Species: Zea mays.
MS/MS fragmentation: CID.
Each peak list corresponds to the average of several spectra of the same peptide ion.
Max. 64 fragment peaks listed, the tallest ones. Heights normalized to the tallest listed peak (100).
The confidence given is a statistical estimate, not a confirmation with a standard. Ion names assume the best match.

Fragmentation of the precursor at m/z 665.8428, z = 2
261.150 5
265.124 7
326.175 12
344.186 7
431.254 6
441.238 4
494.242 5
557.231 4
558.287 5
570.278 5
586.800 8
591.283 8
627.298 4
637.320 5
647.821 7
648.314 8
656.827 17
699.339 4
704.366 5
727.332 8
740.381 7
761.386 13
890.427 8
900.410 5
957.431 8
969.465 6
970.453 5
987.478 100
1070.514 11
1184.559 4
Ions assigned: y2 261.150, y4 431.254, y5 591.283, y6 704.366, y7 761.386, y8 890.427, y9 987.478, y9^2+ 494.242, y10^2+ 558.287, y11^2+ 586.800, y12^2+ 637.320, b4 344.186, b5 441.238, b6 570.278, b7 627.298, b8 740.381, b9 900.410, b10 957.431, b11 1070.514, b12 1184.559, y9-H2O 969.465, y9-NH3 970.453, b4-H2O 326.175, precursor-H2O^2+ 656.827, internal-PEGLC[+57.0215] 557.231
Putative IDs:
1. GTGKPEGLC[+57.0215]GINK (99%)
PTMs: carbamidomethylation on C9
Chemical formula: C55H95N17O19S
Theoretical neutral mass: 1329.6711 Da
Intensity explained: 89%
Backbone bonds with an ion: 12 of 12